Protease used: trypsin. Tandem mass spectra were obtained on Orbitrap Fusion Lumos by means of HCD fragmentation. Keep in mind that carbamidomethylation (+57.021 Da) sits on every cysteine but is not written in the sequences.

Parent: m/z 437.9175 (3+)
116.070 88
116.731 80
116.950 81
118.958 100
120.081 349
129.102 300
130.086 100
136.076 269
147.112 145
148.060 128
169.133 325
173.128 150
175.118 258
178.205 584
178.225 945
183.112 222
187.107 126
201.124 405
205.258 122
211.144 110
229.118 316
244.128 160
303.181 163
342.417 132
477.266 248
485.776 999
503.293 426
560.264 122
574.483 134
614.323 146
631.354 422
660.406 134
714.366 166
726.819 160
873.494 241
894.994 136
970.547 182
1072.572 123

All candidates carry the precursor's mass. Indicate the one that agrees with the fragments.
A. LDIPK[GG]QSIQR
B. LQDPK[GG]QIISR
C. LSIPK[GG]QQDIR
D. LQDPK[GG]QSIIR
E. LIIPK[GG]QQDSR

A

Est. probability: 99%
Annotated peaks: 175.118 is y1 | 201.124 is a2 | 211.144 is int. IP | 229.118 is b2 | 303.181 is y2 | 477.266 is y7-17(2+) | 485.776 is y7(2+) | 503.293 is y4 | 614.323 is y5-17 | 631.354 is y5 | 873.494 is y6 | 970.547 is y7